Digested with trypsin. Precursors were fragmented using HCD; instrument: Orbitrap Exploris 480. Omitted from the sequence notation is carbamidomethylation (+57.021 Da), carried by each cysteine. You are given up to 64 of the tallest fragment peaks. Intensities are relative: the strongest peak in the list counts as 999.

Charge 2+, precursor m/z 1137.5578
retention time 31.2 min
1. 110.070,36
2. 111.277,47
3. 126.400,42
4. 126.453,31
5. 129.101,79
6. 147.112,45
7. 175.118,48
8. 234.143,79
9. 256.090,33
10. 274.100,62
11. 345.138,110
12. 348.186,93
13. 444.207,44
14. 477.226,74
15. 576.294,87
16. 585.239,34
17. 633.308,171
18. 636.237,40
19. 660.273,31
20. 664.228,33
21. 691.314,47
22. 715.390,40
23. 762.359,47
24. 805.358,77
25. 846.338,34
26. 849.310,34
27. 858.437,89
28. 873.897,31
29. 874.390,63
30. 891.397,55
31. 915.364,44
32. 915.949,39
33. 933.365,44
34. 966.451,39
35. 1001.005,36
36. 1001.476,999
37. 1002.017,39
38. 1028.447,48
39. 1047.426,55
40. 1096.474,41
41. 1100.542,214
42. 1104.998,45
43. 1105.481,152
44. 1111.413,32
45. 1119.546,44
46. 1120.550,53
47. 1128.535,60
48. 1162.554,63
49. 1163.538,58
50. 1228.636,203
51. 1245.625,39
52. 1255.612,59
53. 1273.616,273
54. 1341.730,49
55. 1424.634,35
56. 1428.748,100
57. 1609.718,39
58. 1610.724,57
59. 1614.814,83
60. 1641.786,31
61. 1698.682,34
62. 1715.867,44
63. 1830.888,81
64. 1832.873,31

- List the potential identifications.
  GTDAVDTGESIKVPVGDQCLGR, 99%

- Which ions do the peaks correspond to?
  1001.476 = y9; 1273.616 = b13; 1100.542 = y10; 1228.636 = y11; 633.308 = y5; 345.138 = b4; 1428.748 = y13; 858.437 = y16++; 1614.814 = y15; 1830.888 = y17; 805.358 = y7; 274.100 = b3; 1128.535 = prec-H2O++; 1255.612 = b13-H2O; 1341.730 = y12; 1028.447 = b11-H2O; 175.118 = y1; 1715.867 = y16; 444.207 = b5; 915.364 = b10-H2O; 933.365 = b10; 1245.625 = a13; 915.949 = y17++; 1001.005 = y19++; 846.338 = b9; 256.090 = b3-H2O; 660.273 = b7; 1641.786 = b17

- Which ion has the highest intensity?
  The peak at m/z 1001.476 comes from y9, that is, the last 9 residues (PVGDQCLGR), charge 1+.

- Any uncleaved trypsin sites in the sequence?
  Missed after K12; count 1.